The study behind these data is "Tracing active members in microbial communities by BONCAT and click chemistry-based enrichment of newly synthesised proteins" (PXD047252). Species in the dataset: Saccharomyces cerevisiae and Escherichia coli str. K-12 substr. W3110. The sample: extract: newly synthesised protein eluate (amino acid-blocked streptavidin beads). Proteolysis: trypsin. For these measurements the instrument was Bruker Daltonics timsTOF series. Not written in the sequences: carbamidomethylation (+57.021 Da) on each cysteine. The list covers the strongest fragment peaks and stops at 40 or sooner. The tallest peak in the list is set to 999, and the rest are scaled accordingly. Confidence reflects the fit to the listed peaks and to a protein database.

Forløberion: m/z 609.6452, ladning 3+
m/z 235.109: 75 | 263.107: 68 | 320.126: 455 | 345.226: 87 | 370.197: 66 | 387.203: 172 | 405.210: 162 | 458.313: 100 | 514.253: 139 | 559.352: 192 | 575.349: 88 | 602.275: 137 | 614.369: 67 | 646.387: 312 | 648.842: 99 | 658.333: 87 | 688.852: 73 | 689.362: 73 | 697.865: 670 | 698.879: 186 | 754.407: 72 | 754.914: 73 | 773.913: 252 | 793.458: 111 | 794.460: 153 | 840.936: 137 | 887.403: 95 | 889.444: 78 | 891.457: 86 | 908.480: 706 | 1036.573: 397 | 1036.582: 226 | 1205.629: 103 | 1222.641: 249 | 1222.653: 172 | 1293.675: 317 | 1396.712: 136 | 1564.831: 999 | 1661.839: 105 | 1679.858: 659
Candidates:
1) FDGITAGEKDFSTLVAR (0.99)
Formula: C81H127N21O27
Monoisotopic mass: 1825.9210 Da
Error: -4.0 ppm
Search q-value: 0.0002
Observed mass: 1825.914 Da
Termini: one end was not made by the enzyme
Order not shown by the fragments: G7-E8, V15-R17
Peak assignments: 345.23 (y3) | 458.31 (y4) | 559.35 (y5) | 646.39 (y6) | 793.46 (y7) | 908.48 (y8) | 1036.58 (y9) | 1222.64 (y11) | 1293.68 (y12) | 697.87 (y13(2+)) | 754.41 (y14(2+)) | 1564.83 (y15) | 1679.86 (y16) | 263.11 (b2) | 320.13 (b3) | 891.46 (y8-NH3) | 1205.63 (y11-NH3) | 688.85 (y13-H2O(2+)) | 689.36 (y13-NH3(2+)) | 773.91 (y15-H2O(2+)) | 1661.84 (y16-H2O) | 235.11 (a2) | 754.91 (y14(2+) M+1)